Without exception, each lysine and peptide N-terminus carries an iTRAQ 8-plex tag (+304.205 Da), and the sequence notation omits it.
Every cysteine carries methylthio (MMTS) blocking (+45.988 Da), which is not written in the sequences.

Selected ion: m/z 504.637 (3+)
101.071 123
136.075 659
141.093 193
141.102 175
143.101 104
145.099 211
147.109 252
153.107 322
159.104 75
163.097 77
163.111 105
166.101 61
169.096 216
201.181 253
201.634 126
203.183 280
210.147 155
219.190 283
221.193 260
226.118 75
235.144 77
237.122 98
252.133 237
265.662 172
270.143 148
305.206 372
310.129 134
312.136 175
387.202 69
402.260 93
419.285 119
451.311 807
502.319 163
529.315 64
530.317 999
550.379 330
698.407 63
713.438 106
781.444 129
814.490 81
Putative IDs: {"PQPATYVK": 0.99}
PTMs: only the fixed ones | Molecular formula: C56[13C]14H114N16[15N]2O18 | Explained intensity: 54% | Backbone bonds with an ion: 6 of 7 | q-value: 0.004 | Protein: Tissue-type plasminogen activator (Plat, A0A0V1JRY1) | Protein positions: 342-349 | Termini: one end was not made by the enzyme | Residues whose order the peaks leave open: P3-A4
Interpreted peaks:
| m/z | ion |
|---|---|
| 530.32 | b2 |
| 451.31 | y1 |
| 136.08 | Y immonium |
| 305.21 | tag ion |
| 550.38 | y2 |
| 252.13 | int(PAT-18) |
| 169.10 | int(PA) |
| 502.32 | a2 |
| 270.14 | int(PAT) |
| 781.44 | b5-18 |
| 101.07 | Q immonium |
| 713.44 | y3 |
| 402.26 | b1 |
| 814.49 | y4 |
| 698.41 | b4 |

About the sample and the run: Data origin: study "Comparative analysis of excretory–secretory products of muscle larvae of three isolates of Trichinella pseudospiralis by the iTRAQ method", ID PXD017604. The sample is from Trichinella pseudospiralis. Excretory-secretory products of muscle larvae from three geographic isolates of Trichinella pseudospiralis (Russia, USA, Australia) were compared by iTRAQ-based quantitative proteomics. Each isolate was labelled with two iTRAQ channels, and all six were pooled, so every run holds all isolates. Sample conditions: material: excretory-secretory products of muscle larvae; time: muscle larva stage; isolates mixed: USA, Australia, Russia (2 channels each). Enzymatic digestion was performed using trypsin. MS/MS acquired on Q Exactive.